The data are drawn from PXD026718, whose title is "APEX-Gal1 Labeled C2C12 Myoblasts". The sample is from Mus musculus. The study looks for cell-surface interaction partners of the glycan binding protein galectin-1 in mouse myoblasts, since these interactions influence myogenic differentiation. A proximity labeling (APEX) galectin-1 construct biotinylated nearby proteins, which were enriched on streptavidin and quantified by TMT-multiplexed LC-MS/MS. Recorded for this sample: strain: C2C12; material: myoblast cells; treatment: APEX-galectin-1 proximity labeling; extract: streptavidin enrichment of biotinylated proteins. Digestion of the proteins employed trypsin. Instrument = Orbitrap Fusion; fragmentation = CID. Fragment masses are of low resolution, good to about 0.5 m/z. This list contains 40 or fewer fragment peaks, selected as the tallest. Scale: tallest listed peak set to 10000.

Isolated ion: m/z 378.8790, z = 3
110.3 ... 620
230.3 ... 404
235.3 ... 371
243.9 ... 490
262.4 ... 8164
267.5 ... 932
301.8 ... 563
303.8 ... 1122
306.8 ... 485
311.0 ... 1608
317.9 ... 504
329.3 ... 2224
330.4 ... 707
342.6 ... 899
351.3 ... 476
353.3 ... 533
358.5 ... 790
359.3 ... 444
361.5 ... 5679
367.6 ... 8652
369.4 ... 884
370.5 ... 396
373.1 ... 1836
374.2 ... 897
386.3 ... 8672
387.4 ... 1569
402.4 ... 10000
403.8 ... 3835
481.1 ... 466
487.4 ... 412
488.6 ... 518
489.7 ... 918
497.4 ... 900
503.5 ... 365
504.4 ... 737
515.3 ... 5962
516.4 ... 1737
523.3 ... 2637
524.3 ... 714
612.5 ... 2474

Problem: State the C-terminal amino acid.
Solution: Arginine, i.e. R.

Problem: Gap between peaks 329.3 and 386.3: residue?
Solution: Here the gap is 57.0, a match for glycine (G) with its residue mass of 57.0.

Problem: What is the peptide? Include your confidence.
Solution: [TMT6plex]-GDLPHGPGR
Chance of being right: 0.99
Other possibilities: nothing close

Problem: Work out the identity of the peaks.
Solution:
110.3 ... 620 imm(H)
230.3 ... 404 unknown
235.3 ... 371 unknown
243.9 ... 490 unknown
262.4 ... 8164 y5++
267.5 ... 932 unknown
301.8 ... 563 unknown
303.8 ... 1122 unknown
306.8 ... 485 b4++
311.0 ... 1608 y6++
317.9 ... 504 unknown
329.3 ... 2224 y3
330.4 ... 707 unknown
342.6 ... 899 unknown
351.3 ... 476 unknown
353.3 ... 533 unknown
358.5 ... 790 unknown
359.3 ... 444 unknown
361.5 ... 5679 unknown
367.6 ... 8652 y7++
369.4 ... 884 y4-NH3
370.5 ... 396 unknown
373.1 ... 1836 prec-H2O+++
374.2 ... 897 unknown
386.3 ... 8672 y4
387.4 ... 1569 y4 M+1
402.4 ... 10000 b2
403.8 ... 3835 b6++
481.1 ... 466 b8++
487.4 ... 412 a3
488.6 ... 518 unknown
489.7 ... 918 unknown
497.4 ... 900 b3-H2O
503.5 ... 365 unknown
504.4 ... 737 unknown
515.3 ... 5962 b3
516.4 ... 1737 b3 M+1
523.3 ... 2637 y5
524.3 ... 714 y5 M+1
612.5 ... 2474 b4

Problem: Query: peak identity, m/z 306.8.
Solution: m/z 306.8, ion b4++, the first 4 residues (GDLP), charge 2+.